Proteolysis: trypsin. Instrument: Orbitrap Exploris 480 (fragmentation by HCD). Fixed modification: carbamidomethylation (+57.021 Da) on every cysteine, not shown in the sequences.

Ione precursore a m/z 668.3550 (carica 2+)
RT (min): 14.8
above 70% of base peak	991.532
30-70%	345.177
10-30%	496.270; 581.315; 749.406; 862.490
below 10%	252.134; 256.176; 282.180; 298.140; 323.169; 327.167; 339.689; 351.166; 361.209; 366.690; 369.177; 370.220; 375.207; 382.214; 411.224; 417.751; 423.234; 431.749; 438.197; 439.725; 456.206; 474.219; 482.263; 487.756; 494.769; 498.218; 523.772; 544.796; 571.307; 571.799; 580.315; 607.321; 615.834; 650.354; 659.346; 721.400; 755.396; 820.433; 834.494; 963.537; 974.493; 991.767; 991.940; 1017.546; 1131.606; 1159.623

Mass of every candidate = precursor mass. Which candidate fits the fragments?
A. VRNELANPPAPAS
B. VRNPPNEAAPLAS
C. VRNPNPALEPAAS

The answer is C.

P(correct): 99%
Annotated peaks: 991.532 (b9); 345.177 (y4); 862.490 (b8); 749.406 (b7); 496.270 (b9^2+); 581.315 (b5); 431.749 (b8^2+); 963.537 (a9); 375.207 (b7^2+); 1159.623 (b11); 544.796 (b10^2+); 327.167 (y4-H2O); 474.219 (y5); 834.494 (a8); 411.224 (int(PALE)); 580.315 (b11^2+); 339.689 (b6^2+); 615.834 (b12^2+); 755.396 (y8); 370.220 (b3); 487.756 (b9-NH3^2+); 659.346 (prec-H2O^2+); 369.177 (int(EPAA)); 456.206 (y5-H2O); 256.176 (b2); 298.140 (int(EPA)); 423.234 (b8-NH3^2+); 571.307 (b11-H2O^2+); 366.690 (b7-NH3^2+); 607.321 (b12-NH3^2+); 571.799 (b11-NH3^2+); 282.180 (int(PAL))